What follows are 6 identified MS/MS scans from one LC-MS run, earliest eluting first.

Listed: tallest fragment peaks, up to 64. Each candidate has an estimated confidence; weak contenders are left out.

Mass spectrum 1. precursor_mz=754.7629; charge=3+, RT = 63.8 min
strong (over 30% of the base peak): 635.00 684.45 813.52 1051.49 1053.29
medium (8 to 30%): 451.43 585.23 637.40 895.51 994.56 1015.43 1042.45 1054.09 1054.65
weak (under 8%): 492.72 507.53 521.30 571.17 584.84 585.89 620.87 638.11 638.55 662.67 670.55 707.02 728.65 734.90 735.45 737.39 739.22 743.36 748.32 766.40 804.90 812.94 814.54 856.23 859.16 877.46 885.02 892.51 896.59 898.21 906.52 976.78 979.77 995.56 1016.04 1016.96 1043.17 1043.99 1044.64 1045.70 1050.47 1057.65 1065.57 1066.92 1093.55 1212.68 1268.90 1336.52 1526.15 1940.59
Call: (tmtpro)-K(tmtpro)SC(cam)GQVVEEWK(tmtpro) (confidence 0.99)
PTMs: a TMTpro tag on the N-terminus, a TMTpro tag on K1, carbamidomethylation on C3 and a TMTpro tag on K11 | Precursor error: +0.4 ppm | Protein match: Sodium/potassium-transporting ATPase subunit beta-2 (Atp1b2, P14231) | Precursor neutral mass: 2261.267 Da | Stretches of unproven order: K1-C3
Fragment ions:
m/z 684.45: b7^2
m/z 635.00: b6^2
m/z 813.52: b9^2
m/z 895.51: y4
m/z 994.56: y5
m/z 637.40: y2
m/z 585.23: b5^2
m/z 451.43: y1
m/z 906.52: b10^2
m/z 766.40: y3
m/z 995.56: y5+i
m/z 521.30: b4^2
m/z 492.72: b3^2
m/z 896.59: y4+i
m/z 877.46: y4-H2O

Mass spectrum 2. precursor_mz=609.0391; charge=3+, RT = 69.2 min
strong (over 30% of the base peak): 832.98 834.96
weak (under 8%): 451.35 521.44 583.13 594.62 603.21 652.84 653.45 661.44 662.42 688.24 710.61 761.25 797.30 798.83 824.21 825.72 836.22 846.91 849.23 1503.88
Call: (tmtpro)-TDSLSSLRPIK(tmtpro) (confidence 0.90)
PTMs: a TMTpro tag on the N-terminus and a TMTpro tag on K11 | Precursor error: -0.6 ppm | Protein match: Beta-crystallin B2 (Crybb2, P62696) | Precursor neutral mass: 1824.095 Da | Stretches of unproven order: T1-D2, S3-R8, P9-I10
Fragment ions:
m/z 583.13: b8^2
m/z 521.44: b2
m/z 661.44: y3
m/z 652.84: y9^2
m/z 451.35: y1
m/z 662.42: y3+i

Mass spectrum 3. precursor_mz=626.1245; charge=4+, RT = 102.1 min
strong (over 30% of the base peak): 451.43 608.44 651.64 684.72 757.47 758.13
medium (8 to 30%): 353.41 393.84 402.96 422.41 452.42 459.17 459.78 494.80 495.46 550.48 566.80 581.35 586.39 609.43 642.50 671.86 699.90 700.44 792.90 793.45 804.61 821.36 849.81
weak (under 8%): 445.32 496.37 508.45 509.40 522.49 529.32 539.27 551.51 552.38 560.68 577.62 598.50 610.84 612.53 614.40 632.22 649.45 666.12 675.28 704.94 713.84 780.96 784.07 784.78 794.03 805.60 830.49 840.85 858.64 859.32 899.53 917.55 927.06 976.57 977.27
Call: (tmtpro)-FGVPVIADGGIQTVGHVVK(tmtpro) (confidence 0.99)
PTMs: a TMTpro tag on the N-terminus and a TMTpro tag on K19 | Precursor error: +1.0 ppm | Protein match: Inosine-5'-monophosphate dehydrogenase 1 (Impdh1, P50096) | Precursor neutral mass: 2500.469 Da | Stretches of unproven order: F1-V3, P4-V5, G10-I11, Q12-V14, G15-H16
Fragment ions:
m/z 451.43: y1
m/z 608.44: b3
m/z 757.47: y12^2
m/z 849.81: y14^2 or b15-H2O^2
m/z 792.90: y13^2
m/z 804.61: b5
m/z 699.90: y11^2
m/z 566.80: y14^3
m/z 671.86: y10^2
m/z 422.41: y5^2
m/z 550.48: y2
m/z 586.39: y8^2
m/z 649.45: y3
m/z 805.60: b5+i
m/z 927.06: b16^2
m/z 551.51: y2+i
m/z 917.55: b6

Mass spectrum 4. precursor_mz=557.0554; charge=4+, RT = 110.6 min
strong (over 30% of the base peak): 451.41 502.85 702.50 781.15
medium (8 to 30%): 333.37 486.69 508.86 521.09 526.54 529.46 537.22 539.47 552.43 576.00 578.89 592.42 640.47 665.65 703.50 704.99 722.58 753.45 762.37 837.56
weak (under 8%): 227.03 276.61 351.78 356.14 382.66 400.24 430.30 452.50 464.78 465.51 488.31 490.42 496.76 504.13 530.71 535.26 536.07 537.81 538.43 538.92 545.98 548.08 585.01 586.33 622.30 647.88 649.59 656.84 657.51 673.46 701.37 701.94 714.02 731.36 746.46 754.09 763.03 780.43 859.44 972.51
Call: (tmtpro)-SFYPEEVSSMVLTK(tmtpro) (confidence 0.99)
PTMs: a TMTpro tag on the N-terminus and a TMTpro tag on K14 | Precursor error: -1.0 ppm | Protein match: Heat shock cognate 71 kDa protein (Hspa8, P63017) | Precursor neutral mass: 2224.192 Da | Stretches of unproven order: S1-F2, S8-V11
Fragment ions:
m/z 702.50: b3
m/z 451.41: y1
m/z 781.15: b11^2
m/z 722.58: b10-H2O^2
m/z 539.47: b2
m/z 529.46: b6^2
m/z 762.37: y11^2
m/z 578.89: b7^2
m/z 703.50: b3+i
m/z 552.43: y2
m/z 640.47: y9-H2O^2
m/z 526.54: y7-H2O^2
m/z 333.37: y3^2
m/z 665.65: y3
m/z 704.99: y10-H2O^2
m/z 576.00: y8-H2O^2
m/z 837.56: b12^2
m/z 649.59: y9^2
m/z 585.01: y8^2
m/z 714.02: y10^2
m/z 452.50: y1+i

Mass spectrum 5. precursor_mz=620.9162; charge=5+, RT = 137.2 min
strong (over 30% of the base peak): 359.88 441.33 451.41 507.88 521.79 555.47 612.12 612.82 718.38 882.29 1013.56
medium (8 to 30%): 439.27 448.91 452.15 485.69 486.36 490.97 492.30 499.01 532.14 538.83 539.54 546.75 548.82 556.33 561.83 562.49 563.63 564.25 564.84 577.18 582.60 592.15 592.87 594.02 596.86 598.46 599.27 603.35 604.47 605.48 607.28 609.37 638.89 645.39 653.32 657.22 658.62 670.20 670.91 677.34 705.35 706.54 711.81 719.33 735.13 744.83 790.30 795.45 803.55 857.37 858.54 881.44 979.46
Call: (tmtpro)-YFAGNLASGGAAGATSLC(cam)FVYPLDFAR (confidence 0.90)
PTMs: a TMTpro tag on the N-terminus and carbamidomethylation on C18 | Precursor error: -0.1 ppm | Precursor neutral mass: 3099.545 Da | Stretches of unproven order: Y1-N5, L6-V20, P22-R27
Fragment ions:
m/z 718.38: y6
m/z 359.88: y6^2
m/z 441.33: y7^2
m/z 719.33: y6+i
m/z 881.44: y7
m/z 857.37: b5
m/z 603.35: y5-H2O

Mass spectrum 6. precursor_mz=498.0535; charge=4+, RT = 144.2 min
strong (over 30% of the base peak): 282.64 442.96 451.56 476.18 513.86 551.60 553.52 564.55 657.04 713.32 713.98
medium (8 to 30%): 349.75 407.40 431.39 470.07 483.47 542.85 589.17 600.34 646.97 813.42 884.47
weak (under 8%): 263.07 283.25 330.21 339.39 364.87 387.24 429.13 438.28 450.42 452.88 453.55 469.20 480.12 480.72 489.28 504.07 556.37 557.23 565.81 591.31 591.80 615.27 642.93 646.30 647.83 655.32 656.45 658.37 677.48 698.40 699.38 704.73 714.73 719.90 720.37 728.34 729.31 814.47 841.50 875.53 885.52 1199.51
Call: (tmtpro)-FVFDAVTDIIIK(tmtpro) (confidence 0.99)
PTMs: a TMTpro tag on the N-terminus and a TMTpro tag on K12 | Precursor error: +0.3 ppm | Precursor neutral mass: 1988.185 Da | Stretches of unproven order: F1-V2
Fragment ions:
m/z 451.56: y1
m/z 564.55: y2
m/z 657.04: b9^2
m/z 442.96: b5^2
m/z 553.52: y7^2
m/z 713.32: b10^2
m/z 551.60: b2
m/z 483.47: b6-H2O^2
m/z 407.40: b4^2
m/z 884.47: b5
m/z 542.85: b7^2
m/z 589.17: y8^2
m/z 349.75: b3^2
m/z 813.42: b4
m/z 600.34: b8^2
m/z 677.48: y3
m/z 698.40: b3
m/z 504.07: y6^2
m/z 885.52: b5+i
m/z 814.47: b4+i

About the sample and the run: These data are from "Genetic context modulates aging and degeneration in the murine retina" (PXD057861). The material is from Mus musculus. Conditions of this sample: material: retina; mixed conditions: nine mouse strains at 4, 12 and 18 months, both sexes, plus pooled carrier channel. The sample was digested using trypsin. Acquisition details: instrument Orbitrap Eclipse, fragmentation CID. Fragment tolerance: 0.5 m/z.